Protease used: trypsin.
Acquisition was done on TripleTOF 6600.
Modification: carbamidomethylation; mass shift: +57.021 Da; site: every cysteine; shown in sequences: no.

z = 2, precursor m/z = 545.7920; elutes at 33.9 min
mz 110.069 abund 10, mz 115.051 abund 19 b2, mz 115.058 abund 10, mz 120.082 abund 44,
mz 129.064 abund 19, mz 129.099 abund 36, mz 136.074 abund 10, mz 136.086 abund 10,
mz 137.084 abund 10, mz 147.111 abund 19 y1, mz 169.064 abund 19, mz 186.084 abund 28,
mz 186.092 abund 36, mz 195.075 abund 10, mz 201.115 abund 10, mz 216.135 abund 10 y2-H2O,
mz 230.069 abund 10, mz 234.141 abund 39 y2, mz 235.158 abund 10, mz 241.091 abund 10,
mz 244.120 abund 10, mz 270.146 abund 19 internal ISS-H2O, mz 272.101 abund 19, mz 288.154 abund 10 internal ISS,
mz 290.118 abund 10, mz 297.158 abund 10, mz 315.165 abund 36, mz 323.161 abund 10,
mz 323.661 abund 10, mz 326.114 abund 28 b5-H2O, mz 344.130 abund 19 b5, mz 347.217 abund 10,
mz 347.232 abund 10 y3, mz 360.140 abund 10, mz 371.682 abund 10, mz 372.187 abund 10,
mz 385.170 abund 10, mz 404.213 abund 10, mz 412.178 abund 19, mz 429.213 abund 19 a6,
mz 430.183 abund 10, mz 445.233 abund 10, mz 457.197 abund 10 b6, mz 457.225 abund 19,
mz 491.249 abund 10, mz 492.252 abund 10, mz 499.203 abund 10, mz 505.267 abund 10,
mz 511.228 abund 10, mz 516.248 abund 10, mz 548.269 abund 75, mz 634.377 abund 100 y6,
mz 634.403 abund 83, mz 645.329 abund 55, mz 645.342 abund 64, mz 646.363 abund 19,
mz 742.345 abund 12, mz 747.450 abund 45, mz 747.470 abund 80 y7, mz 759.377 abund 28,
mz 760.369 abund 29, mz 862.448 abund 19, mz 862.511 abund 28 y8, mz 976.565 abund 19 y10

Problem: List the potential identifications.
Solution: GGGGDISSLISK [firm]